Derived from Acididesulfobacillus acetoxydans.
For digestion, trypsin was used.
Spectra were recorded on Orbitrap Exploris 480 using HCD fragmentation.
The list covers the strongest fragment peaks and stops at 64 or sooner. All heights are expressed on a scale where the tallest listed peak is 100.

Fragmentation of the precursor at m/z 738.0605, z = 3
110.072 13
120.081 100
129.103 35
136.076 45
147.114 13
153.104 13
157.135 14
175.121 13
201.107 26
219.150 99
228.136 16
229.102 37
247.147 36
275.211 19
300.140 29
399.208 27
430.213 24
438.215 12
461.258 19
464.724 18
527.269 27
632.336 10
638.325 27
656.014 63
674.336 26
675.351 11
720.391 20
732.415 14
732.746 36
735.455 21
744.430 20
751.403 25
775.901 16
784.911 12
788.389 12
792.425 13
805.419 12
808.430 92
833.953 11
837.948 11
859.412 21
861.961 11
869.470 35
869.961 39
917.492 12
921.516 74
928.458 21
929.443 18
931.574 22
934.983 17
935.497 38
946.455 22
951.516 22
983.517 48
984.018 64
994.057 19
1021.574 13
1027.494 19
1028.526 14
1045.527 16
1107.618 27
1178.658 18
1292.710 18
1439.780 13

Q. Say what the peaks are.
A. 120.081 F immonium | 129.103 y1-H2O | 147.114 y1 | 201.107 int. PM-CO | 219.150 a2 | 228.136 int. VQ | 229.102 int. PM | 247.147 b2 | 275.211 y2 | 300.140 int. PMA | 399.208 int. PMAV | 430.213 int. MAVQ | 461.258 y8^2+ | 527.269 int. PMAVQ | 638.325 y5 | 656.014 y18^3+ | 674.336 int. PMAVQF | 720.391 y13^2+ | 744.430 y7-CH4SO | 751.403 y6 | 775.901 y14-NH3^2+ | 808.430 y7 | 833.953 y15^2+ | 869.470 y16^2+ | 921.516 y8 | 934.983 y17^2+ | 951.516 y18-CH4SO^2+ | 983.517 y18^2+ | 984.018 y18^2+ isotope | 1107.618 y10 | 1178.658 y11 | 1292.710 y12 | 1439.780 y13

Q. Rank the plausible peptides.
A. VFPMAVQFNASVIGLTM(+15.99)DKK (high, 99%)